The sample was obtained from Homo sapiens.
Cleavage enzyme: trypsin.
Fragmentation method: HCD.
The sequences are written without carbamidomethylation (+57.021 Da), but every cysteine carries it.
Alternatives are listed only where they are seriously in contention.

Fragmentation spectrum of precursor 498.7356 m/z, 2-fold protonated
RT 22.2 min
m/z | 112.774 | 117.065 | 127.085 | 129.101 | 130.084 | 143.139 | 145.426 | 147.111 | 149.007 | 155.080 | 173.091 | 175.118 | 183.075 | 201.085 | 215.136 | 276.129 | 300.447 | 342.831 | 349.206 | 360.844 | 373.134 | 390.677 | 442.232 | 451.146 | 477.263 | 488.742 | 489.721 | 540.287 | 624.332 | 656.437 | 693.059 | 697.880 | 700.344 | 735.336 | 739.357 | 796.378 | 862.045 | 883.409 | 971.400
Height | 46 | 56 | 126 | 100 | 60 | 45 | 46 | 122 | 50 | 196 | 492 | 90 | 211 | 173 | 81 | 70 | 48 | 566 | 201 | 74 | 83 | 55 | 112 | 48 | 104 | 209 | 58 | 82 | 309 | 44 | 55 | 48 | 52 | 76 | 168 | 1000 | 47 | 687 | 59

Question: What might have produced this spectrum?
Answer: [Acetyl]-ASGDFQTTK [99%]

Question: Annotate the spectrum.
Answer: y1 147.11, y3 349.21, y4 477.26, y5 624.33, y6 739.36, y7 796.38, y8 883.41, b2 201.09, b4 373.13, y1-H2O 129.10, y1-NH3 130.08, b2-H2O 183.08, a2 173.09, p-H2O²⁺ 489.72

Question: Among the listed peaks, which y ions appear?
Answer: y1, y3, y4, y5, y6, y7 and y8.

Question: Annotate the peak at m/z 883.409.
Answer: The peak at m/z 883.409 belongs to y8, i.e. the last 8 residues (SGDFQTTK), charge 1+.

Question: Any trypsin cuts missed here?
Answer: No missed sites.

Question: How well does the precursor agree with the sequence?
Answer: Calc. m/z 498.7353, error +0.7 ppm.